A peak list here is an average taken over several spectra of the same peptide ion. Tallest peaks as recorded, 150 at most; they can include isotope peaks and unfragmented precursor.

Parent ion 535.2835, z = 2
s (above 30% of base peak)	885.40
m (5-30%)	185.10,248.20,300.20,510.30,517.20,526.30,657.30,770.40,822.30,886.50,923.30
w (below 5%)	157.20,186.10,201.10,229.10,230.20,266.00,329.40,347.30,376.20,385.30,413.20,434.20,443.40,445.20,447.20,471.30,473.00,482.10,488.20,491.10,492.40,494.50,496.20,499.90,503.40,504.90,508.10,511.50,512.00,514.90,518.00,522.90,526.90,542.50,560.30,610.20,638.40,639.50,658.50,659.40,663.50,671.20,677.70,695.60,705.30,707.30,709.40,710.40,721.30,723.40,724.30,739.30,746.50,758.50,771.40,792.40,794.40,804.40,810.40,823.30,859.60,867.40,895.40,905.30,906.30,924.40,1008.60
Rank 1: AIDLM[Oxidation]YVTK [99%]
Theoretical neutral mass: 1068.5525 Da; Explained intensity: 78%; From protein: Fatty acid synthase subunit beta (fas1, Q9UUG0)
Peak assignments: 248.20 = y2, 347.30 = y3, 510.30 = y4, 657.30 = y5, 770.40 = y6, 885.40 = y7, 443.40 = y7 2+, 499.90 = y8 2+, 185.10 = b2, 300.20 = b3, 413.20 = b4, 560.30 = b5, 723.40 = b6, 822.30 = b7, 923.30 = b8, 157.20 = a2, 526.30 = p-H2O 2+, 724.30 = b6 M+1, 771.40 = y6 M+1, 823.30 = b7 M+1, 886.50 = y7 M+1, 924.40 = b8 M+1

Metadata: Source species: Schizosaccharomyces pombe. The peptide ions were fragmented by CID. Fragment m/z values are accurate only to about 0.5.